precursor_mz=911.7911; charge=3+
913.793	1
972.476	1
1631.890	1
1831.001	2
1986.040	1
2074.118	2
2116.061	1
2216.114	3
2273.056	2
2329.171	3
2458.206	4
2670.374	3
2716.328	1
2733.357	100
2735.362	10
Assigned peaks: 1986.040 y19, 2216.114 y21, 2329.171 y22, 2458.206 y23, 2733.357 precursor
Plausible peptides: {"M[Oxidation]KEITETVTNTVTNAITHAAESLDK": "60%"}
Observed mass: 2732.351 Da

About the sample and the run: The sample was prepared from Homo sapiens. Conditions of this sample: material: esophageal biopsy. The digesting enzyme was trypsin. The instrument in this experiment was timsTOF Pro 2.